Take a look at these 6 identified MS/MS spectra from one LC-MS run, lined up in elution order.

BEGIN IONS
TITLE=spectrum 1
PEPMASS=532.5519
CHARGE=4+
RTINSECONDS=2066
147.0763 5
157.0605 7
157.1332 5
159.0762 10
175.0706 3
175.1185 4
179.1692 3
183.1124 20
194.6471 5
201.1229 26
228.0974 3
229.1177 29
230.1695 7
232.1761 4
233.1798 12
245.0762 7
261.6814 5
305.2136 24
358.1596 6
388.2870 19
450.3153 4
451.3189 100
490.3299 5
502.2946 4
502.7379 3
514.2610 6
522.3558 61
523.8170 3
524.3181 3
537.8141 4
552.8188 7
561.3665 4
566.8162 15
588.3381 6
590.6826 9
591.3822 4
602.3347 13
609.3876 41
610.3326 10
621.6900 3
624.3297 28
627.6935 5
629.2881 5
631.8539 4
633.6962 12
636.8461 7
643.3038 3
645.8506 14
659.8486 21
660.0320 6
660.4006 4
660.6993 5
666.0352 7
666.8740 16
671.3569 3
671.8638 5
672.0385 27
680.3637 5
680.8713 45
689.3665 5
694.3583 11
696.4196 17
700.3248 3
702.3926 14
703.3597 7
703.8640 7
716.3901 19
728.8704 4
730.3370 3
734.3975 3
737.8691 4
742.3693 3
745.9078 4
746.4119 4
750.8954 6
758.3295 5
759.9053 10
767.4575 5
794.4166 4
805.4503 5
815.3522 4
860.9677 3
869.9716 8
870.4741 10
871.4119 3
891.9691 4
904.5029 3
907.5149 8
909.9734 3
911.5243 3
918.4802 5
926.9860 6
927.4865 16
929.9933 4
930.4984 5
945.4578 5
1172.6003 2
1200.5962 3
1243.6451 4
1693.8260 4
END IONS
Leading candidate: LDELRDEGK[+304.2071]ASSAK[+304.2071]
Est. probability: 99%
Other possibilities: none found
PTMs: a TMTpro tag on K9 and a TMTpro tag on K14; Elemental formula: C78[13C]14H157N21[15N]4O31; Calculated monoisotopic mass: 2126.1828 Da
Annotated peaks: 147.0763 (internal SS-CO), 157.0605 (internal SS-H2O), 159.0762 (internal AS), 175.0706 (internal SS), 201.1229 (a2), 229.1177 (b2), 245.0762 (internal DE), 261.6814 (y2++), 305.2136 (whole tag), 358.1596 (b3), 451.3189 (y1), 490.3299 (internal GK[+304.2071]), 514.2610 (internal DELR), 522.3558 (y2), 561.3665 (internal GK[+304.2071]A), 590.6826 (y11+++), 591.3822 (y3-H2O), 609.3876 (y3), 633.6962 (y12+++), 671.8638 (b9-H2O++), 672.0385 (y13+++), 680.8713 (b9++), 696.4196 (y4), 716.3901 (b10++), 734.3975 (internal DEGK[+304.2071]), 742.3693 (b6), 750.8954 (b11-H2O++), 759.9053 (b11++), 767.4575 (y5), 794.4166 (b12-H2O++), 871.4119 (b7)

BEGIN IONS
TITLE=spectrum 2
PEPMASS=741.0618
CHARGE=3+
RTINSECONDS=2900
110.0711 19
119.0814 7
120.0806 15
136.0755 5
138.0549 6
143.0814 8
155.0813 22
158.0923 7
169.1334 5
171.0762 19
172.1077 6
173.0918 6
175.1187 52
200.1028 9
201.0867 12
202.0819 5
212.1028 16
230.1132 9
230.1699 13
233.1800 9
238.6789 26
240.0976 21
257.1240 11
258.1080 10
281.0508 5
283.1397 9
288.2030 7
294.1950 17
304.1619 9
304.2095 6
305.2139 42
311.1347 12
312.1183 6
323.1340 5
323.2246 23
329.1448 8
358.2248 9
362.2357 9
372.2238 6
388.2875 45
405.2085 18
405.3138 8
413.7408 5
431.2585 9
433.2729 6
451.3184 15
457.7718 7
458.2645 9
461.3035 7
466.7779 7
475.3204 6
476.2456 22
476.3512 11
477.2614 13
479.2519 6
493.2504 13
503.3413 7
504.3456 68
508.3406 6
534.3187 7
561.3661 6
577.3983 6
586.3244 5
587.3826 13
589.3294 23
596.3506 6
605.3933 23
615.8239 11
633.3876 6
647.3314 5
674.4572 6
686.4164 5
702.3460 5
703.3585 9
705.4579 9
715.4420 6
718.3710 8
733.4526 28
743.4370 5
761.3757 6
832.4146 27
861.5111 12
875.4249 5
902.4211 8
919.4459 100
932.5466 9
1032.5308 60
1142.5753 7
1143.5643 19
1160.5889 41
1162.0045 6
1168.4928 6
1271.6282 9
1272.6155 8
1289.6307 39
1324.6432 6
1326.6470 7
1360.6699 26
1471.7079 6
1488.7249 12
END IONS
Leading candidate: K[+304.2071]ATQQAEQLSNELATER
Est. probability: 95%
Other possibilities: [+304.2071]-KATQQAEQLSNELATER (confidence 5%)
The site of the modification is ambiguous.
PTMs: a TMTpro tag on K1; Elemental formula: C86[13C]7H158N26[15N]2O34; Calculated monoisotopic mass: 2220.1671 Da
Annotated peaks, taking the likeliest candidate: 155.0813 (internal AT-H2O), 158.0923 (y1-NH3), 172.1077 (internal QA-CO), 173.0918 (internal AT), 175.1187 (y1), 200.1028 (internal QA), 201.0867 (internal AE), 202.0819 (internal SN), 230.1132 (y4-NH3++), 240.0976 (internal EQ-H2O), 257.1240 (internal QQ), 258.1080 (internal EQ), 294.1950 (b3-H2O++), 304.1619 (y2), 305.2139 (whole tag), 311.1347 (internal QAE-H2O), 329.1448 (internal QAE), 358.2248 (b4-H2O++), 405.2085 (y3), 405.3138 (a1), 431.2585 (b5++), 457.7718 (b6-H2O++), 458.2645 (b6-NH3++), 466.7779 (b6++), 476.2456 (y4), 476.3512 (a2), 504.3456 (b2), 577.3983 (a3), 586.3244 (b8-H2O++), 587.3826 (b3-H2O), 589.3294 (y5), 605.3933 (b3), 705.4579 (a4), 715.4420 (b4-H2O), 718.3710 (y6), 733.4526 (b4), 832.4146 (y7), 861.5111 (b5), 902.4211 (y8-NH3), 919.4459 (y8), 932.5466 (b6), 1032.5308 (y9), 1142.5753 (y10-H2O), 1143.5643 (y10-NH3), 1160.5889 (y10), 1271.6282 (y11-H2O), 1272.6155 (y11-NH3), 1289.6307 (y11), 1360.6699 (y12), 1471.7079 (y13-NH3), 1488.7249 (y13)

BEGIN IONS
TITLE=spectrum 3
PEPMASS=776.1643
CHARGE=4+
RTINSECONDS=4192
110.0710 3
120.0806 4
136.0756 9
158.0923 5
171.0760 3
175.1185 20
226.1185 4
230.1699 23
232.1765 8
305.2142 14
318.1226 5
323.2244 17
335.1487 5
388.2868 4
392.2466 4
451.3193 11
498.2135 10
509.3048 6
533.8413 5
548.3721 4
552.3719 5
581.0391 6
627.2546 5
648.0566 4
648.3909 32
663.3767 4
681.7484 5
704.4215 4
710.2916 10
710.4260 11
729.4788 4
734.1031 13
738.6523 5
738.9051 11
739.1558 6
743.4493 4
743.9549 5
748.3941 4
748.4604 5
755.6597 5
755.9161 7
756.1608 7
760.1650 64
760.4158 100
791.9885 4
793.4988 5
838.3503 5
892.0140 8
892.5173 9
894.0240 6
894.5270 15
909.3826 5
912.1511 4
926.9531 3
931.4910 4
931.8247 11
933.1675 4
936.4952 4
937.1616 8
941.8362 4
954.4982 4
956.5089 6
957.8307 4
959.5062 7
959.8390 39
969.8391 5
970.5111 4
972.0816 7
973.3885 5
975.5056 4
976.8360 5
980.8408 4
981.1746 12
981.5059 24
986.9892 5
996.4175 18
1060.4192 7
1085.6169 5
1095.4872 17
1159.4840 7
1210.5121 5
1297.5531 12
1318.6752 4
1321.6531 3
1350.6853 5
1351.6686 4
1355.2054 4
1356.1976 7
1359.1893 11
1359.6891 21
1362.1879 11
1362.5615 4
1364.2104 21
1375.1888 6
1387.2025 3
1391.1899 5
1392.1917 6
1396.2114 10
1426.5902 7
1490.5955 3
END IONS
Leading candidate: [+304.2071]-SK[+304.2071]IQ[+0.9840]K[+304.2071]LESDVSAQM[+15.9949]EYC[+57.0215]R
Est. probability: 95%
Other possibilities: none found
PTMs: a TMTpro tag on the N-terminus, a TMTpro tag on K2, deamidation on Q4, a TMTpro tag on K5, oxidation on M14 and carbamidomethylation on C17; Elemental formula: C114[13C]21H224N28[15N]6O43S2; Calculated monoisotopic mass: 3100.6355 Da
Annotated peaks: 136.0756 (immonium Y), 158.0923 (y1-NH3), 175.1185 (y1), 305.2142 (whole tag), 318.1226 (y2-NH3), 335.1487 (y2), 392.2466 (b1), 498.2135 (y3), 533.8413 (b4++), 581.0391 (b7+++), 627.2546 (y4), 648.3909 (b9+++), 710.2916 (y5-CH4SO), 710.4260 (b11+++), 734.1031 (b12+++), 760.1650 (precursor-CH4SO++++), 760.4158 (precursor-CH4SO++++ 13C), 838.3503 (y6-CH4SO), 909.3826 (y7-CH4SO), 972.0816 (b9++), 973.3885 (y7), 996.4175 (y8-CH4SO), 1060.4192 (y8), 1095.4872 (y9-CH4SO), 1159.4840 (y9), 1210.5121 (y10-CH4SO), 1297.5531 (y11-CH4SO), 1426.5902 (y12-CH4SO), 1490.5955 (y12)

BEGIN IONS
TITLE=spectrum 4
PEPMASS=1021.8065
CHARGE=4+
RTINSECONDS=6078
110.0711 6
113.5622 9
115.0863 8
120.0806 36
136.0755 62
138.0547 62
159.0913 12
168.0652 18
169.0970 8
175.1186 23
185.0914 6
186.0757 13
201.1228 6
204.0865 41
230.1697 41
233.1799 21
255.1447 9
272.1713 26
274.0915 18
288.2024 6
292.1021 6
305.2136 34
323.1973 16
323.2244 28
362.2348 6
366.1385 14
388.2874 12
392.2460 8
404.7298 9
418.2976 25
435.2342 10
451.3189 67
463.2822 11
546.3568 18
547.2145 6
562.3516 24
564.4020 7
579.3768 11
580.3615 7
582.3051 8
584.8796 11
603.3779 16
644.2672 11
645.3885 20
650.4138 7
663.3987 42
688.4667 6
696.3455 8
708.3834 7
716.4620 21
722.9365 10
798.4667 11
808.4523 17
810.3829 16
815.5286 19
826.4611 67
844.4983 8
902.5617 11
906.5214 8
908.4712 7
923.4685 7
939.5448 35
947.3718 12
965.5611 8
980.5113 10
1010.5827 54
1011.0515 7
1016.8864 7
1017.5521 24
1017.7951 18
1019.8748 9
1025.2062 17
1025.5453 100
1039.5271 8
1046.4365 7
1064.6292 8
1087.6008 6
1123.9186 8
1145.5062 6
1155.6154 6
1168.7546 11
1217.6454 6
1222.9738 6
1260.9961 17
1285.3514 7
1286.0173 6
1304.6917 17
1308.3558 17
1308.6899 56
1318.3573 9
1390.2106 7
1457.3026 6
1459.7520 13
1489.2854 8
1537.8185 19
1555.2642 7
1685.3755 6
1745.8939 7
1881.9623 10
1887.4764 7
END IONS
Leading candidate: [+304.2071]-GTVTYIAPPGNYDTSDVVLELEFEGVK[+304.2071]EK[+304.2071] picked at isotope +1
Est. probability: 85%
Other possibilities: none found
PTMs: a TMTpro tag on the N-terminus, a TMTpro tag on K27 and a TMTpro tag on K29; Elemental formula: C167[13C]21H295N35[15N]6O58; Calculated monoisotopic mass: 4082.1921 Da
Annotated peaks: 120.0806 (immonium F), 136.0755 (immonium Y), 305.2136 (whole tag), 362.2348 (b1), 451.3189 (y1), 463.2822 (b2), 547.2145 (internal PGNYD), 562.3516 (b3), 580.3615 (y2), 584.8796 (y5++), 644.2672 (internal PPGNYD), 645.3885 (b4-H2O), 663.3987 (b4), 722.9365 (y7++), 798.4667 (a5), 808.4523 (b5-H2O), 826.4611 (b5), 939.5448 (b6), 1010.5827 (b7), 1025.2062 (y22+++), 1025.5453 (y22+++ 13C), 1168.7546 (y5)

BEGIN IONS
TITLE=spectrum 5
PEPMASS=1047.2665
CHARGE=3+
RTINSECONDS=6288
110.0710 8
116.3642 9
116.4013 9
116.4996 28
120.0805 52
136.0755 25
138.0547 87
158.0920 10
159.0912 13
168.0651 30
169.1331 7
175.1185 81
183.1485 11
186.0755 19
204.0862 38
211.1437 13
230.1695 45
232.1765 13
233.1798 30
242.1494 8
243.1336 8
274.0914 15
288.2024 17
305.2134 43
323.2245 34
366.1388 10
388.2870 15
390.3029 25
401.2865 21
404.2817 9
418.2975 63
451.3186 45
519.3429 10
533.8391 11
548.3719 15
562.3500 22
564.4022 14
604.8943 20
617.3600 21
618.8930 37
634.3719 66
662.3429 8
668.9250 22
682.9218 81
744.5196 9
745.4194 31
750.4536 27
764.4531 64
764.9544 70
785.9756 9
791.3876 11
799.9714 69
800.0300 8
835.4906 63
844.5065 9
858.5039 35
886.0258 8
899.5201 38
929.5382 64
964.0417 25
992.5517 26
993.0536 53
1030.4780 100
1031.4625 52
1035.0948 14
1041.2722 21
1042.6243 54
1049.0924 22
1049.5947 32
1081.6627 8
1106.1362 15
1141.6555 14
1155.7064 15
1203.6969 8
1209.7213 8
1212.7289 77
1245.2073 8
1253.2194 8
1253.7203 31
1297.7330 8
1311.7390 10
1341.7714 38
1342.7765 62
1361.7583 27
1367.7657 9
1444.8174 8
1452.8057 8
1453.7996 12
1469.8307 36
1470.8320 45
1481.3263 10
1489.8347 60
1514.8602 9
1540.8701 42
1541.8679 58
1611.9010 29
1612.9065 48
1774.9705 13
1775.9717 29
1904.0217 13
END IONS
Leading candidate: [+304.2071]-ITDK[+304.2071]GLQYAAQEGLLALQSELLR picked at isotope +1
Est. probability: 90%
Other possibilities: none found
PTMs: a TMTpro tag on the N-terminus and a TMTpro tag on K4; Elemental formula: C128[13C]14H238N32[15N]4O42; Calculated monoisotopic mass: 3137.7945 Da
Annotated peaks: 136.0755 (immonium Y), 158.0920 (y1-NH3), 175.1185 (y1), 242.1494 (internal LQ), 243.1336 (internal EL), 288.2024 (y2), 305.2134 (whole tag), 390.3029 (a1), 401.2865 (y3), 418.2975 (b1), 519.3429 (b2), 533.8391 (b4++), 562.3500 (b5++), 617.3600 (y5), 618.8930 (b6++), 634.3719 (b3), 682.9218 (b7++), 745.4194 (y6), 764.4531 (b8++), 764.9544 (b8++ 13C), 799.9714 (b9++), 835.4906 (b10++), 858.5039 (y7), 899.5201 (b11++), 929.5382 (y8), 964.0417 (b12++), 992.5517 (b13++), 993.0536 (b13++ 13C), 1042.6243 (y9), 1049.0924 (b14++), 1049.5947 (b14++ 13C), 1155.7064 (y10), 1212.7289 (y11), 1253.2194 (y20++), 1253.7203 (y20++ 13C), 1341.7714 (y12), 1342.7765 (y12 13C), 1452.8057 (y13-NH3), 1453.7996 (y13-NH3 13C), 1469.8307 (y13), 1470.8320 (y13 13C), 1540.8701 (y14), 1541.8679 (y14 13C), 1611.9010 (y15), 1612.9065 (y15 13C), 1774.9705 (y16), 1775.9717 (y16 13C)

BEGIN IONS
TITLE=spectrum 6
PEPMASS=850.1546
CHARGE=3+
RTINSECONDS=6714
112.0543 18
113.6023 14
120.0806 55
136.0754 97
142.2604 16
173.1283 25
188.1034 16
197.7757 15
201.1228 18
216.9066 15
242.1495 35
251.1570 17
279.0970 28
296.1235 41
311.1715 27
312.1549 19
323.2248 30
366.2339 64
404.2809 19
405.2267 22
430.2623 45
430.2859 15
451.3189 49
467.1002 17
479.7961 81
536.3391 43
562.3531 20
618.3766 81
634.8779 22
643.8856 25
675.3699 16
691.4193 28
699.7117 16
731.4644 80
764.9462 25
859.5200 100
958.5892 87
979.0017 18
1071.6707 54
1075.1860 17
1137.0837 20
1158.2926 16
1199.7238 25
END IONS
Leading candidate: [+304.2071]-AELLQVLQSLEAVLIQTVYN
Est. probability: 90%
Other possibilities: none found
PTMs: a TMTpro tag on the N-terminus; Elemental formula: C110[13C]7H195N25[15N]2O35; Calculated monoisotopic mass: 2547.4484 Da
Annotated peaks: 136.0754 (immonium Y), 279.0970 (y2-NH3), 296.1235 (y2), 618.3766 (b3), 731.4644 (b4), 859.5200 (b5), 958.5892 (b6), 1071.6707 (b7), 1199.7238 (b8)

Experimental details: The specimen is from Homo sapiens. The digest was prepared with trypsin. Instrument and fragmentation method: Orbitrap Exploris 480, HCD.